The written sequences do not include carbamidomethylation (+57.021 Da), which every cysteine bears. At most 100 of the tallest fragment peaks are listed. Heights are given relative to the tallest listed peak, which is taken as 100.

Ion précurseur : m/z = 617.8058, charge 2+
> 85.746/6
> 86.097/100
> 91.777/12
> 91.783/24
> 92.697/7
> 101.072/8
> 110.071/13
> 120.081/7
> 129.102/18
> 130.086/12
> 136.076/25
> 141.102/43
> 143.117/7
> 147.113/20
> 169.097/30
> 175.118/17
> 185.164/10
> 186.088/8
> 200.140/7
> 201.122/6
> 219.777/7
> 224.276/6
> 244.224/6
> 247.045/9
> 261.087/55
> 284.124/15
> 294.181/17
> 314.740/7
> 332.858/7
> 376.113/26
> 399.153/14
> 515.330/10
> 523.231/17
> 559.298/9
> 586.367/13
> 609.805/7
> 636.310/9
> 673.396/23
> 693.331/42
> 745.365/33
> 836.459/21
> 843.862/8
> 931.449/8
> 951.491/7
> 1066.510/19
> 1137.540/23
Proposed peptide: PADDYSAVLQR
Certainty: 99%
Could also be: n/a
PTMs: none
Theoretical neutral mass: 1233.5990 Da
Mass error: -1.6 ppm
Matched intensity: 46%
Bond coverage: 8 of 10
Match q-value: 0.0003
Protein: Sarcalumenin (Srl, Q7TQ48)
Protein positions: 48-58
Measured neutral mass: 1233.597 Da
Order not shown by the fragments: V8-Q10
Marked peaks:
- 175.118: y1
- 515.330: y4
- 586.367: y5
- 673.396: y6
- 836.459: y7
- 951.491: y8
- 1066.510: y9
- 1137.540: y10
- 169.097: b2
- 284.124: b3
- 399.153: b4
- 141.102: a2
- 86.097: Imm-L/I
- 101.072: Imm-Q
- 136.076: Imm-Y

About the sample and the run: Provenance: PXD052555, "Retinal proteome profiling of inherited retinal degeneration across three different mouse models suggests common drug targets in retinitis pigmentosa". Source organism: Mus musculus. Retinal proteomes of inherited retinal degeneration mouse models were compared with age- and sex-matched wild-type mice to find shared disease pathways and possible drug targets in retinitis pigmentosa. This set holds the rd10 cohort reared in darkness to postnatal day 28, then moved to cyclic light and sampled at postnatal day 38, with 6 rd10 and 6 wild-type retinas analysed by data-dependent acquisition. Experimental condition: material: retina; genotype: Pde6b rd10 homozygous; health: retinitis pigmentosa model; time: postnatal day 38; setting: dark rearing to postnatal day 28, then cyclic light rearing for 9 days; sex: female. Cleavage enzyme: trypsin. Instrument used: Q Exactive. Fragmentation used: HCD.